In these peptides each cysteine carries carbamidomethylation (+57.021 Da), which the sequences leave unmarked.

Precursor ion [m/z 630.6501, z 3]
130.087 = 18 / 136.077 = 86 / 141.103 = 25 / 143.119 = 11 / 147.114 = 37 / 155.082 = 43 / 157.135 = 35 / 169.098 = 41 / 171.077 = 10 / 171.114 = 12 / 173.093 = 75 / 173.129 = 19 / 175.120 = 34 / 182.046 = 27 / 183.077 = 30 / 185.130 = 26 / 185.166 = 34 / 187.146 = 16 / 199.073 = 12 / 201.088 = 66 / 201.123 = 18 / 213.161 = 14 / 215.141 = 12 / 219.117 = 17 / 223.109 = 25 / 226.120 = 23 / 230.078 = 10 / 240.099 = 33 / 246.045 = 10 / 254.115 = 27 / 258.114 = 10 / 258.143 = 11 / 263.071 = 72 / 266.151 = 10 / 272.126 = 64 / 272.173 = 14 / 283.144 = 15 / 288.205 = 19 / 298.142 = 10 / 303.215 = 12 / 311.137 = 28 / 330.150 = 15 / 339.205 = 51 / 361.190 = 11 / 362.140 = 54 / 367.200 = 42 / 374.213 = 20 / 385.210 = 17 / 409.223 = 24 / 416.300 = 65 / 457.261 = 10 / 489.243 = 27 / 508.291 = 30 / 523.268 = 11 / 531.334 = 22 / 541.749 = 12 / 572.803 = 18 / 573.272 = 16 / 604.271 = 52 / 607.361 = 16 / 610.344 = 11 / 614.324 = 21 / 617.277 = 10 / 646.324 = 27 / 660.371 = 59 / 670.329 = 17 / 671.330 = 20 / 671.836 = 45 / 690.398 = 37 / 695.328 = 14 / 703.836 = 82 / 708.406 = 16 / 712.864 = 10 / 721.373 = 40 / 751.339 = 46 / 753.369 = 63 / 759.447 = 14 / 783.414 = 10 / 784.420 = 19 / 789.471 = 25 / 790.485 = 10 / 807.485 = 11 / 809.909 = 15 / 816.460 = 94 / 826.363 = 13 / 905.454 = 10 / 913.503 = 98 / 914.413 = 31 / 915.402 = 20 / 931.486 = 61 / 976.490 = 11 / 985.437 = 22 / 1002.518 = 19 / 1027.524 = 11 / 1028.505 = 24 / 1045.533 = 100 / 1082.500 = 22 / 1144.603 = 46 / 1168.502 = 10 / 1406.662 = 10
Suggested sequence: EAALVDM(+15.99)VNDGVEDLRK (confident, 99%)
Modified residues: oxidation on M7 | Elemental formula: C78H132N22O30S | Mass error: +4.5 ppm | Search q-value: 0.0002 | Organism: Equus caballus | Neutral mass: 1888.928 Da | Residues whose order the peaks leave open: E1-A2
Peak assignments:
ion	m/z
y1-NH3	130.087
y1	147.114
a2	173.093
b2-H2O	183.077
b2	201.088
b3-H2O	254.115
b3	272.126
y2	303.215
int. VDM(+15.99)	362.140
b4-H2O	367.200
b4	385.210
y3	416.300
y9++	523.268
y4	531.334
y10++	572.803
y11-CH4SO++	614.324
y11++	646.324
y5	660.371
y12-CH4SO++	671.836
y12-NH3++	695.328
y12++	703.836
y13-CH4SO++	721.373
y13++	753.369
y6	759.447
y14++	809.909
y7	816.460
y8	931.486
y9-H2O	1027.524
y9-NH3	1028.505
y9	1045.533
y10	1144.603
y12	1406.662

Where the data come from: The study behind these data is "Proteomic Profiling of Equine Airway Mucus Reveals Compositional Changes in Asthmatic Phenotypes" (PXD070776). The sample under study is from Equus caballus. The sample: material: airway mucus from bronchoalveolar lavage fluid; extract: Alcian Blue precipitated mucus pellet, FASP tryptic digest. The proteins underwent trypsin digestion. Fragmentation was carried out by HCD, with Q Exactive HF as the instrument.